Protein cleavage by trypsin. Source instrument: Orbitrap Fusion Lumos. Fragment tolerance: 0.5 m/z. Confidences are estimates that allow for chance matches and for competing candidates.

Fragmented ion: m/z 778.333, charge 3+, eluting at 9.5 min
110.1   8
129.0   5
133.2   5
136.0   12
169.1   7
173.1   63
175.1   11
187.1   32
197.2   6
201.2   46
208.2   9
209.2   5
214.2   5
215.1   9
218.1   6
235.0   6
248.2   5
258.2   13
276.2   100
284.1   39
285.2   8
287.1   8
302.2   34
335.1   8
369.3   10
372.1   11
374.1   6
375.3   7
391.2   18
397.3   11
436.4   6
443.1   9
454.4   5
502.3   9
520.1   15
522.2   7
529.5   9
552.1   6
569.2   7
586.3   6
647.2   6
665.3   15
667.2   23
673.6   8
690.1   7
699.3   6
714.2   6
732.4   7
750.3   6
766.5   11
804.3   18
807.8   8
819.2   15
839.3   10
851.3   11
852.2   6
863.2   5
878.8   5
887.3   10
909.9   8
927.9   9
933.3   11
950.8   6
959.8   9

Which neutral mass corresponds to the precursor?
2331.977 Da, from (m/z − 1.00728) × 3.

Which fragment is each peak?
y1 (175.1), y2 (276.2), y3 (391.2), y4 (520.1), y5 (667.2), y6 (804.3), y7 (933.3), y13++ (807.8), y14++ (851.3), y16++ (959.8), b2 (201.2), b3 (302.2), y2-H2O (258.2), y3-NH3 (374.1), y4-H2O (502.3), b3-H2O (284.1), b4-H2O (397.3), a2 (173.1), imm(H) (110.1)

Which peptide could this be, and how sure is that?
SLTIGC[+57.0215]SSC[+57.0215]SSLM[+15.9949]EHFEDTR (prob. 99%)

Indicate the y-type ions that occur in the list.
y1, y2, y3, y4, y5, y6, y7, y13, y14 and y16.

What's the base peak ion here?
m/z 276.2 is labelled y2, which refers to the last 2 residues (TR), charge 1+.